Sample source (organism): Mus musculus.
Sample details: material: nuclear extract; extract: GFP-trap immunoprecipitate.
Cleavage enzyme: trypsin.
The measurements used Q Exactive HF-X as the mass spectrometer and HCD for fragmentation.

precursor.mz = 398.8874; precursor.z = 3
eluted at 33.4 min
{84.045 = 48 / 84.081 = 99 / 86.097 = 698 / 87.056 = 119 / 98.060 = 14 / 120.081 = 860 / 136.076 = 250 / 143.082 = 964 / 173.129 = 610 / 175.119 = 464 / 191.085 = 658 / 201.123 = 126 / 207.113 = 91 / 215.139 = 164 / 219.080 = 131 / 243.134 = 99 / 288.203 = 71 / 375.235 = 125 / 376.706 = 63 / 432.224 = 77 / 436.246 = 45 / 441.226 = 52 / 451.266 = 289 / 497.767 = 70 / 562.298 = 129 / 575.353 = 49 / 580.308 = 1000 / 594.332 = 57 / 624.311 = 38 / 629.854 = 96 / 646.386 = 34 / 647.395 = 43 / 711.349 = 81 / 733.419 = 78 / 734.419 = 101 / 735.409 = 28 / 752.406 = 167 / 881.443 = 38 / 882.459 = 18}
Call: SLLESAYQRK
Match probability: 90%
Modified residues: none | Chemical formula: C52H87N15O17 | Monoisotopic mass: 1193.6404 Da | Mass error: -0.1 ppm | Explained intensity: 29% | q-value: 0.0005 | Organism: Mus musculus | Precursor neutral mass: 1193.640 Da
Assigned peaks:
mz,ion
594.332,y4
752.406,y6
376.706,y6²⁺
881.443,y7
441.226,y7²⁺
497.767,y8²⁺
201.123,b2
432.224,y7-H2O²⁺
173.129,a2
84.045,immonium E-H2O
84.081,immonium K-NH3
86.097,immonium L/I
136.076,immonium Y
Likely interfering peptide: FACHSASLTVR, 3+, precursor 397.87. Ions: y1 175.119, y3 375.235, y5 575.353, y6 646.386, y7 733.419